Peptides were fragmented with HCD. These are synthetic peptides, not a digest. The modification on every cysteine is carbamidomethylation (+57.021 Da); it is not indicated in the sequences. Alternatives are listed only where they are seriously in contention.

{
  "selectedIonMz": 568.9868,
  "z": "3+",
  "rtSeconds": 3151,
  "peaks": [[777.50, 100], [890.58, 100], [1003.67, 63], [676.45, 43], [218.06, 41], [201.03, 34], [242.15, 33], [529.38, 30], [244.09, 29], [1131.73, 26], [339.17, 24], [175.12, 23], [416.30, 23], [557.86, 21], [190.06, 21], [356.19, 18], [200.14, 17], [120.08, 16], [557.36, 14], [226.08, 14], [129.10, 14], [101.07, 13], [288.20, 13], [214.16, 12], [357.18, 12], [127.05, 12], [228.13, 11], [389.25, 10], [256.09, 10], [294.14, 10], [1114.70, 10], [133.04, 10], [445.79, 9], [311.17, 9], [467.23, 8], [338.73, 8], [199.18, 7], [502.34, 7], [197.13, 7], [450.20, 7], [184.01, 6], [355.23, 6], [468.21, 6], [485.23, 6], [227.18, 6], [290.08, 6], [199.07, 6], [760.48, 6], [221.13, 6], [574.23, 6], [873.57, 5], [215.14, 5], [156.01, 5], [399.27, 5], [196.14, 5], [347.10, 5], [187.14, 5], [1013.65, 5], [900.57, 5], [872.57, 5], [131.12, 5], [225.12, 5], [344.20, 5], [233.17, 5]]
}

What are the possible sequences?
GCENLQILTFLKIR (99%)

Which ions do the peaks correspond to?
101.07: imm Q
120.08: imm F
133.04: imm C(cam)
175.12: y1
187.14: internal-LT-28
190.06: a2
197.13: internal-LT-18
199.18: internal-IL-28
200.14: y3-17^2
214.16: internal-LQ-28
215.14: internal-LT
218.06: b2
226.08: internal-EN-18
227.18: internal-IL
228.13: internal-NL
242.15: internal-LQ
244.09: internal-EN
288.20: y2
290.08: internal-CE
338.73: y5^2
339.17: internal-ENL-18
347.10: b3
355.23: internal-LQI
356.19: internal-NLQ
357.18: internal-ENL
389.25: y6^2
399.27: y3-17
416.30: y3
445.79: y7^2
485.23: internal-ENLQ
502.34: y8^2
529.38: y4
557.36: y9-18^2
557.86: y9-17^2
574.23: b5
676.45: y5
777.50: y6
872.57: y7-18
890.58: y7
1003.67: y8
1114.70: y9-17
1131.73: y9